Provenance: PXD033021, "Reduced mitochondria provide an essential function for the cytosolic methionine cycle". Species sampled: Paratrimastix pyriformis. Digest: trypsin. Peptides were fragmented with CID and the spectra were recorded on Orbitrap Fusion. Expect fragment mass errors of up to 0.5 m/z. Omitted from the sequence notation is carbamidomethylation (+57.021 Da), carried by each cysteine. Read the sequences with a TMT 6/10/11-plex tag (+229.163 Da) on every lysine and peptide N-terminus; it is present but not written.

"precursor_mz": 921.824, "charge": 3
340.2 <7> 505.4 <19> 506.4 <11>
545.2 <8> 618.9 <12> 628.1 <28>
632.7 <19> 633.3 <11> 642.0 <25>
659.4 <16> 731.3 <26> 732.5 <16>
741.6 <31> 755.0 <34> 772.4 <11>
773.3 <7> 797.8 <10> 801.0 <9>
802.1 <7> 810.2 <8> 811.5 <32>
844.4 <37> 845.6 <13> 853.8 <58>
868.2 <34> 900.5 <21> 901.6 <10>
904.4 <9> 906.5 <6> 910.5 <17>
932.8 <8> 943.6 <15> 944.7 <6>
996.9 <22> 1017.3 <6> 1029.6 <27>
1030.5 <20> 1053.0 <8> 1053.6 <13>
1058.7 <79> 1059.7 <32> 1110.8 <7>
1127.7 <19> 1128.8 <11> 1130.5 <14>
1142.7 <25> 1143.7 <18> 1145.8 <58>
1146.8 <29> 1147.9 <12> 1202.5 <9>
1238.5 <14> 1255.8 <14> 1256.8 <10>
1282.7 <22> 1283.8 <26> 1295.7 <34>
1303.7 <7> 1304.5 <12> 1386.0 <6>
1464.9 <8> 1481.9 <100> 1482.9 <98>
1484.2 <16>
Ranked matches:
* FGAPELVDSHPELLEQLNALADR (confident, 99%)
Modifications: only the fixed ones | Formula: C120[13C]4H196N31[15N]O39 | Calculated monoisotopic mass: 2762.4442 Da | Cleavages seen: 15 of 22 | Organism: Paratrimastix pyriformis | Neutral mass: 2762.450 Da | Residues the ladder does not order: F1-A3, P4-E5, P11-E12, A19-L20, A21-R23
Fragment assignments:
1481.9	y13
1482.9	y13 iso1
1058.7	b8
1145.8	b19++ or b9
853.8	y15++
844.4	b6
755.0	b12++
868.2	b14++
1059.7	b8 iso1
811.5	b13++
741.6	y13++
1029.6	y9
731.3	b5
642.0	b10++
1142.7	y10
1282.7	b10
996.9	b16++
900.5	y8
1030.5	y9 iso1
1127.7	b9-H2O
505.4	b3
1143.7	y10 iso1
732.5	b5 iso1
659.4	y6
943.6	b7
1255.8	y11
1130.5	y20++
845.6	b6 iso1
1128.8	b9-H2O iso1
772.4	y7
1256.8	y11 iso1
901.6	y8 iso1
1202.5	b20++
801.0	y14-H2O++
932.8	b15++
810.2	y14++
1053.0	b17++
545.2	y5
773.3	y7 iso1
1017.3	y18++
944.7	b7 iso1